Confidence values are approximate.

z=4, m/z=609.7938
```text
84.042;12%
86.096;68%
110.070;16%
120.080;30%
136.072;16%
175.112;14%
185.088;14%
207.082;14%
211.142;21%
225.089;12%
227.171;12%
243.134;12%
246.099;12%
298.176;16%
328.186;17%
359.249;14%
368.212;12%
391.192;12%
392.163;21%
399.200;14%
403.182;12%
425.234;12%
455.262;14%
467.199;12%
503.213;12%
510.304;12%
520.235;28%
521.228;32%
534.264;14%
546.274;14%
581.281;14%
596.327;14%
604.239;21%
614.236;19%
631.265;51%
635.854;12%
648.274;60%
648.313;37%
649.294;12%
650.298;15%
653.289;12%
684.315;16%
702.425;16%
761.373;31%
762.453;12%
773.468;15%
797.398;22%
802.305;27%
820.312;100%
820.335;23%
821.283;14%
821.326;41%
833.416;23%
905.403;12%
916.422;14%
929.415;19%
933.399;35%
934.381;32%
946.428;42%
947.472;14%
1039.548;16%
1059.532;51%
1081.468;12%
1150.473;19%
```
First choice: HSTYDTDLFSPLLNAIQQGC(cam)R (prob. 0.90)
Mods: carbamidomethylation on C20
Error: -3.2 ppm
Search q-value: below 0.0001
Source protein: Alanine--tRNA ligase, mitochondrial (AARS2, Q5JTZ9)
Taxon: Homo sapiens
Stretches of unproven order: H1-D5, T6-D7, F9-L12, L13-A15, I16-Q17, Q18-R21
Peak assignments: 86.096 = Imm-L/I | 110.070 = Imm-H | 120.080 = Imm-F | 298.176 = internal SPL | 467.199 = b8^2+ | 503.213 = y4-17 | 520.235 = y4 | 604.239 = b5 | 631.265 = y5-17 | 761.373 = y6 | 802.305 = b7-18 | 820.312 = b7 | 905.403 = a8 | 929.415 = y8-17 | 933.399 = b8 | 1059.532 = y9

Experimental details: The sample is from Homo sapiens. Experimental condition: material: induced pluripotent stem cells; strain: 32R1-P32. The digesting enzyme was trypsin. Run on TripleTOF 5600.